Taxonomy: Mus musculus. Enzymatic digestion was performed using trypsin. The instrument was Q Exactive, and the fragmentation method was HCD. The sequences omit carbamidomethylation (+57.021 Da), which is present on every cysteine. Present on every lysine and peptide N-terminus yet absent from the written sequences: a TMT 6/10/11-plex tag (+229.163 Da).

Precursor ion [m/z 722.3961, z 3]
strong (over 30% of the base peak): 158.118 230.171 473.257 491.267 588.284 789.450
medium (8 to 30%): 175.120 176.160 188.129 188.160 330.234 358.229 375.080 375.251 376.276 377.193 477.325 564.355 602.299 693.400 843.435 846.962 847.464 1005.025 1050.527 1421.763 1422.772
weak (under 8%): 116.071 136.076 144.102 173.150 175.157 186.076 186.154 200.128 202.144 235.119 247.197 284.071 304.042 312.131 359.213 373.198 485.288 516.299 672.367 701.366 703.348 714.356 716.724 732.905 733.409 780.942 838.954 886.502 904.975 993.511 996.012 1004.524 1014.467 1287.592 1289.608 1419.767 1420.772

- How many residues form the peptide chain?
  14 amino acid residues.

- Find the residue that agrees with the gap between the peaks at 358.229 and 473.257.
  The match is aspartate (D): gap 115.028, residue mass 115.027.

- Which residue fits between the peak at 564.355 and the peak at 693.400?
  Here the gap is 129.045, a match for glutamate (E) with its residue mass of 129.043.

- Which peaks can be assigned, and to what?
  cleaved tag (230.171) | a1 (330.234) | b1 (358.229) | y1 (376.276) | b2 (473.257) | y2 (477.325) | y3 (564.355) | b3 (588.284) | b9++ (672.367) | y4 (693.400) | b4 (701.366) | parent-NH3+++ (716.724) | y10++ (732.905) | y10++ 13C (733.409) | y11-NH3++ (780.942) | y11++ (789.450) | y12++ (846.962) | y12++ 13C (847.464) | y7 (993.511) | y8 (1050.527)

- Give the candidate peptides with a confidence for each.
    QDDLGKGGNEESTK: very high, 99%

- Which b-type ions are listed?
  b1, b2, b3, b4 and b9.

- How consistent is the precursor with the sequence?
  Theoretical m/z = 722.3933, thus error = +3.9 ppm.

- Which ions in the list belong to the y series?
  y1, y2, y3, y4, y7, y8, y10, y11 and y12.